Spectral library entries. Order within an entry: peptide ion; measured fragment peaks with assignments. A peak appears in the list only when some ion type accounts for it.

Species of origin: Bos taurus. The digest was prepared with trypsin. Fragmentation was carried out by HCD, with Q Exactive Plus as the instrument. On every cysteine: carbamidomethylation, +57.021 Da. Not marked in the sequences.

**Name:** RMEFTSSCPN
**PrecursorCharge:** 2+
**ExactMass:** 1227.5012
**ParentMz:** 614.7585
ProductMz	Abundance	assignment
133.043	68	Imm-C(cam)
133.061	74	y1+
212.103	20	y2-H2O+
213.087	149	y2-NH3+
230.113	999	y2+
333.158	11	b5++
367.667	25	b6-H2O++
373.118	12	y3-NH3+
390.145	48	y3+
417.192	37	b3+
564.262	36	b4+
647.294	24	b5-H2O+
665.310	35	b5+
734.329	11	b6-H2O+
752.339	44	b6+
811.375	49	a7+
821.357	57	b7-H2O+
839.371	94	b7+
971.407	346	a8+
981.400	24	b8-H2O+
982.396	24	b8-H2O+ M+1
999.403	258	b8+
END
P(correct): 0.99